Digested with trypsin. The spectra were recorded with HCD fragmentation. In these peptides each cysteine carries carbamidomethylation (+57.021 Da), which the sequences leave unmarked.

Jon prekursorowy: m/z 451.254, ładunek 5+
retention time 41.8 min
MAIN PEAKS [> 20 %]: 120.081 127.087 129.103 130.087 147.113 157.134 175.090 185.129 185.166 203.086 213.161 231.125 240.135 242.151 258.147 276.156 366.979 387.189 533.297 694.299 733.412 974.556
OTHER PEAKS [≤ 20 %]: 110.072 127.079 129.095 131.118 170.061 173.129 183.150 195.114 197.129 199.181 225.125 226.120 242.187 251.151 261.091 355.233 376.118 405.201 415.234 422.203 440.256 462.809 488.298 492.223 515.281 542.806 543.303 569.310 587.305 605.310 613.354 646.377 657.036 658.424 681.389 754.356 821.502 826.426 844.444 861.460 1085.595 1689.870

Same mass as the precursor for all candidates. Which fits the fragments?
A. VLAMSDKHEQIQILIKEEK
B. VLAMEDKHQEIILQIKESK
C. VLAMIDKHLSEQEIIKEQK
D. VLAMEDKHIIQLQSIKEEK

D, VLAMEDKHIIQLQSIKEEK.

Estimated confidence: 99%
Annotation: immonium H (110.072), y1-H2O+ (129.103), y1-NH3+ (130.087), y1+ (147.113), internal LA-CO (157.134), internal AM-CO (175.090), internal LA (185.129), a2+ (185.166), internal AM (203.086), b2+ (213.161), internal IQ (242.151), internal IK (242.187), internal HI (251.151), y2-H2O+ (258.147), internal ME (261.091), y2+ (276.156), internal IIQ (355.233), internal MED (376.118), y3-H2O+ (387.189), y3+ (405.201), b4+ (415.234), y4-H2O+ (515.281), y4+ (533.297), y9-H2O++ (542.806), y9-NH3++ (543.303), y5+ (646.377), y6+ (733.412), y7-NH3+ (844.444), y7+ (861.460), y8+ (974.556), y9-NH3+ (1085.595)